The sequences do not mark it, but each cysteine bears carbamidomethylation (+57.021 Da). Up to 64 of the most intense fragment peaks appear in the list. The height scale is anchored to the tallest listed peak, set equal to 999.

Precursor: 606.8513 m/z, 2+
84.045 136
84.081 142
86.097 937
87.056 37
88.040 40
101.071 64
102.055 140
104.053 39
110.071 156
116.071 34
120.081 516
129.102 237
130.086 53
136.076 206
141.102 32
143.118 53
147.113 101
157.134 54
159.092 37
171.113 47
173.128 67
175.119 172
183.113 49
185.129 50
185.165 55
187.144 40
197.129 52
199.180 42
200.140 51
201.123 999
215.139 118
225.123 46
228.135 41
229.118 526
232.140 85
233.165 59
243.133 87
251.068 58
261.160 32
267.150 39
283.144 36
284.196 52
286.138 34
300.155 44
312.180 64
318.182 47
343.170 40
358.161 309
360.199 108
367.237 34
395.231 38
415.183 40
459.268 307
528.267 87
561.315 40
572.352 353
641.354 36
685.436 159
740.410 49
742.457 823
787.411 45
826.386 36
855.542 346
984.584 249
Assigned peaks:
175.12,y1
232.14,y2
360.20,y3
459.27,y4
572.35,y5
685.44,y6
742.46,y7
855.54,y8
984.58,y9
229.12,b2
358.16,b3
528.27,b5
641.35,b6
343.17,y3-NH3
88.04,a1
201.12,a2
143.12,internal-LG-CO
171.11,internal-LG
200.14,internal-VQ-CO
215.14,internal-IE-CO
225.12,internal-IE-H2O
228.14,internal-VQ
243.13,internal-IE
284.20,internal-LGL
300.16,internal-ELG
84.05,Imm-E-H2O
86.10,Imm-L/I
101.07,Imm-Q
102.06,Imm-E
Rank 1: DIELGLIVQGR (almost certain, 99%)
PTMs: none | Formula: C53H93N15O17 | Calculated monoisotopic mass: 1211.6874 Da | Mass error: +0.5 ppm | Intensity explained: 71% | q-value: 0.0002 | Observed mass: 1211.688 Da

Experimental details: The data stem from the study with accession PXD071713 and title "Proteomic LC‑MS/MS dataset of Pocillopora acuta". The sample material stems from Pocillopora acuta. Experimental condition: material: whole larvae (pool of 10); time: stage 4 settler. Digested with trypsin. Precursors were fragmented using HCD; instrument: Q Exactive HF.